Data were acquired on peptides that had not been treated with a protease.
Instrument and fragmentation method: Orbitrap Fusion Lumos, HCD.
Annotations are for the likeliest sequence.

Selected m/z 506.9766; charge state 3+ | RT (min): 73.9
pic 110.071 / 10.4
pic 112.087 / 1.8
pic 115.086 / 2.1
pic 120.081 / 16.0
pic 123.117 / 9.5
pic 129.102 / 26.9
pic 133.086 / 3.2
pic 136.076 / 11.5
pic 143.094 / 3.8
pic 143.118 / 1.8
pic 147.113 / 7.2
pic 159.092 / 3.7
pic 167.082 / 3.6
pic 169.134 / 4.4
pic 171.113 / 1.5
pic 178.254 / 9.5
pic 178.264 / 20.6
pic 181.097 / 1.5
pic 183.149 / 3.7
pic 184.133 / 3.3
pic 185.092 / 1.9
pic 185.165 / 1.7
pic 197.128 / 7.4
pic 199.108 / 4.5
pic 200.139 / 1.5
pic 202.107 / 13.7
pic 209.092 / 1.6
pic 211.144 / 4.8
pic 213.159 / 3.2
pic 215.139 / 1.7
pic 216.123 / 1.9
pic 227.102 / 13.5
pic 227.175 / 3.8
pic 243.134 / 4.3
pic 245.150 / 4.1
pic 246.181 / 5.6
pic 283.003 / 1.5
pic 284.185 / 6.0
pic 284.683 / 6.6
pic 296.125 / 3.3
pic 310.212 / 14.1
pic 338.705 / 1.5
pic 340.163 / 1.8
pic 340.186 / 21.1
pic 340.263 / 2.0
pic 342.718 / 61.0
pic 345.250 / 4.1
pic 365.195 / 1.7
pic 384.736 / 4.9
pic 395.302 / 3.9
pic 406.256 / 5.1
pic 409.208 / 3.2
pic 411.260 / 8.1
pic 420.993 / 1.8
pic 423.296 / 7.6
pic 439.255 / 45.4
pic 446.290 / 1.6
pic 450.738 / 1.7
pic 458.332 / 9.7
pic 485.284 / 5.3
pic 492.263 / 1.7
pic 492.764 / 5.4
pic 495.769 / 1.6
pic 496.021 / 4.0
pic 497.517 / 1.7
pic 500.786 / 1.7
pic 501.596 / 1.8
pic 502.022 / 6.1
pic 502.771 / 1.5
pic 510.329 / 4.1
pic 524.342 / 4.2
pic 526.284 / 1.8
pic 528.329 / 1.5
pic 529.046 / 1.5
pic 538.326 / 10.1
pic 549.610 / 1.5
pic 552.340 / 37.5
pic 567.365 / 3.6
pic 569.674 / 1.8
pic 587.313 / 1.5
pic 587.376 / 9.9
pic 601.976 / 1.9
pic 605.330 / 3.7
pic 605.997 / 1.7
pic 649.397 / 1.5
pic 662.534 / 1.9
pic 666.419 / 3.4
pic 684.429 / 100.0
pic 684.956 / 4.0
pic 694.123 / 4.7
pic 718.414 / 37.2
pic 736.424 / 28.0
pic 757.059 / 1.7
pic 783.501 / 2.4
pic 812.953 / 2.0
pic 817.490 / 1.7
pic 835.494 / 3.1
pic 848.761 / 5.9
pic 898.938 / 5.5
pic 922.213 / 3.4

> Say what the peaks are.
y1-H2O 129.102
y1 147.113
int(PS-H2O) 167.082
int(PV-CO) 169.134
a2 183.149
int(PS) 185.092
int(VI-CO) 185.165
int(PV) 197.128
int(EP-CO) 199.108
int(EP-H2O) 209.092
b2 211.144
int(VI) 213.159
int(IE-CO) 215.139
int(EP) 227.102
int(IE) 243.134
y2 246.181
b3 310.212
int(IEP) 340.186
y6++ 342.718
y3 345.250
a4 395.302
b4 423.296
int(PVIE) 439.255
y4 458.332
a5 524.342
int(PELVV) 538.326
b5 552.340
y5 587.376
b6 649.397
y6-H2O 666.419
y6 684.429
b7-H2O 718.414
b7 736.424
y7 783.501
b8-H2O 817.490
b8 835.494

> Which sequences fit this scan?
1) IPVIEPSVPELVVK (98%)

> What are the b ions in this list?
b2, b3, b4, b5, b6, b7 and b8.